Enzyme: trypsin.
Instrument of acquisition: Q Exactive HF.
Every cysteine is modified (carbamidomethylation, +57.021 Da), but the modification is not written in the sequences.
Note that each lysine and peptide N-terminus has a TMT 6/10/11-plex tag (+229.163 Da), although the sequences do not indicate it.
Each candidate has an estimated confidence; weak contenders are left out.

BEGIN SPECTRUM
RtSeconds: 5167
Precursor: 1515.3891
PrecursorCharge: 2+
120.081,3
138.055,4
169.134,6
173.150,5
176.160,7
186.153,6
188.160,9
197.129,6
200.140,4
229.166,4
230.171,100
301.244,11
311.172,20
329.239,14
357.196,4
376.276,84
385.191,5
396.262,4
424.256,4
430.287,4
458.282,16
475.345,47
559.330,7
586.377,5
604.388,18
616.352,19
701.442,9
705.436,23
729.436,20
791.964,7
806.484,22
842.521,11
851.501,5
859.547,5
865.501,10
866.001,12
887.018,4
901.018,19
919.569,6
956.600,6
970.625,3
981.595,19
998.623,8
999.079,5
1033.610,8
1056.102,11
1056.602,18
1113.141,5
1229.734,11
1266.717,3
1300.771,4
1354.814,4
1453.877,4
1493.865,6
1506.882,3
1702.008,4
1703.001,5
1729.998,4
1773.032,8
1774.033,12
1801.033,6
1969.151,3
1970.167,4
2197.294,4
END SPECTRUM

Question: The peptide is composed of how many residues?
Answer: Residues: 24.

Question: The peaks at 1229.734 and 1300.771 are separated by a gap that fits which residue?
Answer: The gap equals 71.037 and corresponds to alanine (A), which has a residue mass of 71.037.

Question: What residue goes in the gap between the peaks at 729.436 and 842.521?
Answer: The gap is 113.085, which matches leucine or isoleucine (L/I), residue mass 113.084.

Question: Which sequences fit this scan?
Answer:
- VETGILRPGMVVTFAPVNITTEVK, probability 0.99

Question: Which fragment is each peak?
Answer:
m/z 120.081: immonium F
m/z 169.134: internal PV-CO
m/z 197.129: internal PV
m/z 230.171: whole tag
m/z 301.244: a1
m/z 311.172: internal PVN
m/z 329.239: b1
m/z 376.276: y1
m/z 385.191: internal PGMV
m/z 424.256: internal PVNI
m/z 430.287: a2
m/z 458.282: b2
m/z 475.345: y2
m/z 559.330: b3
m/z 586.377: y3-H2O
m/z 604.388: y3
m/z 616.352: b4
m/z 701.442: a5
m/z 705.436: y4
m/z 729.436: b5
m/z 791.964: b13++
m/z 806.484: y5
m/z 842.521: b6
m/z 865.501: b14++
m/z 866.001: b14++ isotope
m/z 901.018: b15++
m/z 919.569: y6
m/z 970.625: a7
m/z 981.595: b7-NH3
m/z 998.623: b7
m/z 999.079: b17++
m/z 1033.610: y7
m/z 1056.102: b18++
m/z 1056.602: b18++ isotope
m/z 1229.734: y9
m/z 1266.717: b10-NH3
m/z 1300.771: y10
m/z 1702.008: a14
m/z 1703.001: a14 isotope
m/z 1729.998: b14
m/z 1773.032: a15
m/z 1774.033: a15 isotope
m/z 1801.033: b15